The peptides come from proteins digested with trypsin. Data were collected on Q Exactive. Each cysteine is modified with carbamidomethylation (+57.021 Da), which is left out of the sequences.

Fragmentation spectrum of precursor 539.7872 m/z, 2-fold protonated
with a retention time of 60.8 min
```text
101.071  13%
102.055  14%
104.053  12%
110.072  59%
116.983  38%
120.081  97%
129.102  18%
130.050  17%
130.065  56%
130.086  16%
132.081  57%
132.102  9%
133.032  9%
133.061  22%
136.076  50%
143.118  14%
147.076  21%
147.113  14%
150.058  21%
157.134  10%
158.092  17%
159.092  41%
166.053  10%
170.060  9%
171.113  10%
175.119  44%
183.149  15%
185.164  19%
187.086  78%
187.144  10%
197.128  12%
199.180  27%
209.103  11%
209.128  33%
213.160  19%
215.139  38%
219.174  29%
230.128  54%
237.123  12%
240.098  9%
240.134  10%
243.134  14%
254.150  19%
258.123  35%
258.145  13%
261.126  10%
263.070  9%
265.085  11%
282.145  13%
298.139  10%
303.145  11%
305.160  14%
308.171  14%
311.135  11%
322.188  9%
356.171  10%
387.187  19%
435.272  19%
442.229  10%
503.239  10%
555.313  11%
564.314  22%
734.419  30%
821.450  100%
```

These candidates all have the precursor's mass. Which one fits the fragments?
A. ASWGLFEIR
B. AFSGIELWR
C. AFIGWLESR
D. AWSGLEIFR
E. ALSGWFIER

(D)

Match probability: 99%
Explained peaks:
* 102.055 = immonium E
* 120.081 = immonium F
* 158.092 = y1-17
* 159.092 = immonium W
* 175.119 = y1
* 230.128 = a2
* 240.134 = int. SGL-18
* 258.123 = b2
* 258.145 = int. SGL
* 305.160 = y2-17
* 322.188 = y2
* 387.187 = int. SGLE
* 435.272 = y3
* 564.314 = y4
* 734.419 = y6
* 821.450 = y7